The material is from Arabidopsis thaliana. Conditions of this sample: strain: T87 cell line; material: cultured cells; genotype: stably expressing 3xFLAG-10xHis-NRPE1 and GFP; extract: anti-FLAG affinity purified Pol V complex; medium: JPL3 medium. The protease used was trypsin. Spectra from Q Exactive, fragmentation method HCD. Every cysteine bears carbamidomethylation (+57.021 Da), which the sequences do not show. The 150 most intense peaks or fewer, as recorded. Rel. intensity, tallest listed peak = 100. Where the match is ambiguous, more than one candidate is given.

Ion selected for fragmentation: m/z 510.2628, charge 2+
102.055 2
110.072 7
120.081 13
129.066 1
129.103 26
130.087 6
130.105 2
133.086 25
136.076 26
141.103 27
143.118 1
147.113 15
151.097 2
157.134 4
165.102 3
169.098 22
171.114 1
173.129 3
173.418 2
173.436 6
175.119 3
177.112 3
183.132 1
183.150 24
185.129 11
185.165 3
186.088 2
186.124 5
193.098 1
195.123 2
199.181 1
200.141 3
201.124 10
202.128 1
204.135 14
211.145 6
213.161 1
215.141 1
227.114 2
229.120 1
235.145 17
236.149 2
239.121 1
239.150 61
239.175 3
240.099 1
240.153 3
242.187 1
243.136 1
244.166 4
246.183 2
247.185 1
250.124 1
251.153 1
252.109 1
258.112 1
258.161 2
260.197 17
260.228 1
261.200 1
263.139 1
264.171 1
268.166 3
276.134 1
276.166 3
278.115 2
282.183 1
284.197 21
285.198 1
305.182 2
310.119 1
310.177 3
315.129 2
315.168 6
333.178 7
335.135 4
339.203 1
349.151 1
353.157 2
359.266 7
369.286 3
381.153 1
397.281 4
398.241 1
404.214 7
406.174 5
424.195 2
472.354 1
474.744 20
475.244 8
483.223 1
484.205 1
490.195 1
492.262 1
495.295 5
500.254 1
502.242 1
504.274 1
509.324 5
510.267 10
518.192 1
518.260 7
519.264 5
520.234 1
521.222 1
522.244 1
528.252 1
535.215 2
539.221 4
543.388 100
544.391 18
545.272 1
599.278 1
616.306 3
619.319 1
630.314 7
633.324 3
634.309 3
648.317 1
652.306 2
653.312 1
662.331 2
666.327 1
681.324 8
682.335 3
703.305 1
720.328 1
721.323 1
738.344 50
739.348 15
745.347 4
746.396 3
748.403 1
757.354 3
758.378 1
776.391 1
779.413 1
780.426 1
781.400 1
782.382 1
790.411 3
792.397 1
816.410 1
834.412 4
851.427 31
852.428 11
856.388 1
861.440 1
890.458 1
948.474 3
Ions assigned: 147.113 y1 +K, 204.135 y2 +G, 333.178 y3 +E, 404.214 y4 +A, 518.260 y5 +N, 681.324 y6 +Y, 738.344 y7 +G, 851.427 y8 +L, 948.474 y9 +P, 474.744 y9^2, 169.098 b2 +AP, 282.183 b3 +L, 339.203 b4 +G, 616.306 b6 +YN, 129.103 y1-18, 130.087 y1-17, 186.124 y2-18, 315.168 y3-18, 720.328 y7-18, 264.171 b3-18, 856.388 b9-17, 141.103 a2, 240.099 int AEG-18, 258.112 int AEG, 268.166 int PLG, 315.129 int NAE, 335.135 int GYN, 349.151 int YNA, 406.174 int GYNA, 545.272 int PLGYN, 102.055 E immonium, 136.076 Y immonium, 130.105 y1-18 13C, 475.244 y9^2 13C, 519.264 y5 13C, 739.348 y7 13C, 852.428 y8 13C
Best match: APLGYNAEGK [0.99]
Mods: none
Theoretical neutral mass: 1018.5084 Da
Cleavages seen: 9 of 9
Source protein: NADH-cytochrome b5 reductase-like protein (CBR2, P83291)
Protein positions: 118-127
Taxon: Arabidopsis thaliana
Observed mass: 1018.511 Da
Residues whose order the peaks leave open: none